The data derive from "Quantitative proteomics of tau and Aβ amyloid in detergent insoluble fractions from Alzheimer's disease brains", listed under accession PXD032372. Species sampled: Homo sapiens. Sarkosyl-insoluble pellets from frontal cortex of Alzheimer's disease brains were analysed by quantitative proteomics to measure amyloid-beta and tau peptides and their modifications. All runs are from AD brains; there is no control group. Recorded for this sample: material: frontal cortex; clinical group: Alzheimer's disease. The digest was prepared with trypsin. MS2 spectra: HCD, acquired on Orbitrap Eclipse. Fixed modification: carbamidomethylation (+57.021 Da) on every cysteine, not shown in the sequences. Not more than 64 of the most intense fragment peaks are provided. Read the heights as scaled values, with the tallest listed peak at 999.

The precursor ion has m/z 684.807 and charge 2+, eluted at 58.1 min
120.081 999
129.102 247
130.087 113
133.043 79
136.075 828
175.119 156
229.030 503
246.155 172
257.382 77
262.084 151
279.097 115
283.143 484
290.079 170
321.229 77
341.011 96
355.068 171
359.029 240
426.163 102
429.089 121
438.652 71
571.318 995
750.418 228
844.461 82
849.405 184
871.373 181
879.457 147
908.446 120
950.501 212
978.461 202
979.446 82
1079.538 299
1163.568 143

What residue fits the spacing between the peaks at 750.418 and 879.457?
Subtraction gives 129.039, which matches the residue mass of glutamate (E) (129.043).

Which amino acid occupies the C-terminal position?
Arginine (R)

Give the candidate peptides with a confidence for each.
CEEAEGIEYLR [almost certain]

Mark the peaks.
imm(Y)	136.075
y9	1079.538
y6	750.418
y8	950.501
b2	290.079
y1	175.119
a2	262.084
y7	879.457
a1	133.043
Probable co-eluting peptide: FYDANYDGKEYDPVEAR, charge 3, m/z 684.64; its peaks: y2 246.155, b3 426.163, y5 571.318, y7 849.405, y10 1163.568